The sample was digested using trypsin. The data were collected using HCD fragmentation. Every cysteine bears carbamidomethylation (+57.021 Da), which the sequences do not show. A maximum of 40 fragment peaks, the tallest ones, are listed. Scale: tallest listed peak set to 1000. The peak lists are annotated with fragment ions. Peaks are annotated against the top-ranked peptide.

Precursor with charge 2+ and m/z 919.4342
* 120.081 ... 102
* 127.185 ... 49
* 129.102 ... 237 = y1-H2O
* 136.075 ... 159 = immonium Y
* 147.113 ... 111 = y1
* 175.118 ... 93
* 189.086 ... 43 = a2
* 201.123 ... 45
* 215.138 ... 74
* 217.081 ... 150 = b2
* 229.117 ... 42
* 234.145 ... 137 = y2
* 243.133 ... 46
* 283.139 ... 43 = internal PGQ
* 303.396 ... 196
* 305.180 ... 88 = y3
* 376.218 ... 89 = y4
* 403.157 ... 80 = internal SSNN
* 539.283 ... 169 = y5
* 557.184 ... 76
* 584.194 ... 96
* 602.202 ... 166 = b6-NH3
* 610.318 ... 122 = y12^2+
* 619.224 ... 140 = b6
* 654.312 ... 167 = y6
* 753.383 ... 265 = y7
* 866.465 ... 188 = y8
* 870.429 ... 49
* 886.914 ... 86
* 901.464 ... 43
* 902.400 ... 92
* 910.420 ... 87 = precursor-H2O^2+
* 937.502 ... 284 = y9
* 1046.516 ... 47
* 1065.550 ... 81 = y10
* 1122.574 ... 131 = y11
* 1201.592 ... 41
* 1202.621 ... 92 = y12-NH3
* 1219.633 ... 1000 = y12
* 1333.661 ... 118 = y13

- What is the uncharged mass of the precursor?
  Multiplying (m/z − 1.00728) by 2 gives a neutral mass of 1836.854 Da.

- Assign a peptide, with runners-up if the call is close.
  SESSNNPGQAIVDYAASK
Confidence: secure